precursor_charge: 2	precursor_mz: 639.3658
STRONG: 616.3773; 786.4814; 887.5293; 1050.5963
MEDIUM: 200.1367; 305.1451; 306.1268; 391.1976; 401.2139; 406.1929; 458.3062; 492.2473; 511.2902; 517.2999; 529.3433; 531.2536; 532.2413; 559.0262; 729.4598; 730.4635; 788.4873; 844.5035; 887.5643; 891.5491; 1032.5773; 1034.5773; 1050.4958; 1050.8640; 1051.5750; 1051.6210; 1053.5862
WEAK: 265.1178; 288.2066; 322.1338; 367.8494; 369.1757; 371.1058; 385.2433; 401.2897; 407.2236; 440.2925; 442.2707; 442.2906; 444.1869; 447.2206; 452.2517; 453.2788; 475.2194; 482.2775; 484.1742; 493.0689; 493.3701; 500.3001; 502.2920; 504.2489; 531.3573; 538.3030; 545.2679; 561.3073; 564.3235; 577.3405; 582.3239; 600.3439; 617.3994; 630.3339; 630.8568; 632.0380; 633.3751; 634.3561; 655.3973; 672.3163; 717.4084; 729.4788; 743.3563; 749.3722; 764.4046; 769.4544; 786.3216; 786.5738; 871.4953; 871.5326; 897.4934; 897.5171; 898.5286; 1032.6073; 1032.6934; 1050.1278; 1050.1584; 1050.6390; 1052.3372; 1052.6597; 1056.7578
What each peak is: 288.2066 [y2 +LR]; 401.2897 [y3 +L]; 458.3062 [y4 +G]; 529.3433 [y5 +A]; 616.3773 [y6 +S]; 729.4598 [y7 +L]; 786.4814 [y8 +G]; 887.5293 [y9 +T]; 1050.5963 [y10 +Y]; 391.1976 [b3 +[+57.0215]-GIY]; 492.2473 [b4 +T]; 749.3722 [b7 +GLS]; 769.4544 [y8-17]; 1032.5773 [y10-18]; 531.2536 [b5-18]; 200.1367 [a2]; 630.8568 [precursor-17(2+)]; 265.1178 [int. YT]
Match: [+57.0215]-GIYTGLSAGLLR, probability 0.70

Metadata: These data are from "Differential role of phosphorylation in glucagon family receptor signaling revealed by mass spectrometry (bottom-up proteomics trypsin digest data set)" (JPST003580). Material from Homo sapiens was analysed. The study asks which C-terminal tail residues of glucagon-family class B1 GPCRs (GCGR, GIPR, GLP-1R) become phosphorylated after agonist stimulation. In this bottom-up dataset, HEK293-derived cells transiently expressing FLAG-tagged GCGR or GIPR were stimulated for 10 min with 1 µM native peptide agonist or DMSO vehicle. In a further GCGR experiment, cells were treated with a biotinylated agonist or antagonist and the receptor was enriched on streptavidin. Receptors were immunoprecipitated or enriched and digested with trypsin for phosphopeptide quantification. Sample conditions: strain: FreeStyle 293-F; material: cells; treatment: biotinylated GCGR antagonist; dose: 1 µM; time: 10 min. Digestion protease: trypsin.